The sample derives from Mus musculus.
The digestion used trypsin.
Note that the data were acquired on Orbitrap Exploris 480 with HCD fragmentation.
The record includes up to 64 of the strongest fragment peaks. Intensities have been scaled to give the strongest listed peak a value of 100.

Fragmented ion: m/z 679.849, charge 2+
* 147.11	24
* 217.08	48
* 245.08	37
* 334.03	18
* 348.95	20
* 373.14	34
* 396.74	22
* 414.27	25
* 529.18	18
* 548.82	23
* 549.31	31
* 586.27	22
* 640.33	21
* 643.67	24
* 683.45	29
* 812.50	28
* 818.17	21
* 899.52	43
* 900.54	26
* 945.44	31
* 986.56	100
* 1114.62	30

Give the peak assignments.
ion	m/z
y(1) +K	147.11
y(4) +PAV	414.27
y(6) +LR	683.45
y(7) +E	812.50
y(8) +S	899.52
y(9) +S	986.56
y(10) +Q	1114.62
b(2) +DE	245.08
b(3) +Q	373.14
b(8)	945.44
y(10)-H2O(2+)	548.82
y(10)-NH3(2+)	549.31
a(2)	217.08

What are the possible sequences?
DEQSSELRPAVK 99%

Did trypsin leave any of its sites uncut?
It has none.

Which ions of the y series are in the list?
y1, y4, y6, y7, y8, y9 and y10.

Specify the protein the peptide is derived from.
Myelin protein P0 (Mpz, A0A5F8MPM4), residues 280 to 291.